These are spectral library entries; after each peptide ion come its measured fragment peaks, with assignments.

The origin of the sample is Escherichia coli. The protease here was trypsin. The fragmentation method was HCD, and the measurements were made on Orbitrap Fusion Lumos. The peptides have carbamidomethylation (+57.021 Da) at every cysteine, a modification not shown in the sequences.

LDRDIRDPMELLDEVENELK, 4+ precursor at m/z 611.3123
217.083 3 int. DE-CO
229.119 7 b(2)
245.078 12 int. DE
260.198 6 y(2)
366.202 9 y(6)^2+
442.735 4 b(7)^2+
452.233 4 b(11)^3+
488.237 6 y(8)^2+
489.928 4 b(12)^3+
500.248 6 b(4)
503.284 15 y(4)
528.270 4 b(13)^3+
544.779 3 y(9)^2+
556.782 7 b(9)^2+
571.284 5 b(14)^3+
583.303 4
588.972 7
607.307 4
614.317 7 y(5)-H2O
621.303 58 b(10)^2+
632.327 62 y(5)
663.848 8
677.845 100 b(11)^2+
720.390 4
728.350 3 b(18)^3+
731.396 34 y(6)
734.388 46 b(12)^2+
791.901 46 b(13)^2+
842.427 6 y(7)-H2O
847.417 4 b(14)-H2O^2+
856.422 73 b(14)^2+
860.438 17 y(7)
884.461 3 b(7)
905.956 8 b(15)^2+
906.458 10 y(15)-H2O^2+
957.455 5 y(8)-H2O
970.478 3 b(16)^2+
975.465 42 y(8)
1088.550 4 y(9)
1092.020 3 b(18)^2+
How sure: near certain, 99%

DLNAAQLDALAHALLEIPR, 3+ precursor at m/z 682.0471
157.061 5
175.072 7
186.088 5 int. NA
201.124 40 a(2)
203.067 18
229.119 16 b(2)
316.152 14
343.163 17 b(3)
385.174 5
403.184 6
414.200 13 b(4)
606.010 6 y(17)^3+
615.334 16
627.385 5 y(5)
659.880 10 y(12)^2+
672.865 7
676.375 8 parent-NH3^3+
676.683 12
716.423 16 y(13)^2+
716.924 18 y(13)^2+ M+1
729.407 11
738.406 6
740.470 5 y(6)
747.355 8
771.942 7 y(14)-NH3^2+
780.452 23 y(14)^2+
786.920 27
811.507 8 y(7)
815.970 41 y(15)^2+
816.472 47 y(15)^2+ M+1
822.439 51
851.489 26 y(16)^2+
865.954 100
900.499 5
908.510 30 y(17)^2+
922.497 38
933.456 5
948.566 10 y(8)
971.039 6
1019.603 8 y(9)
How sure: near certain, 99%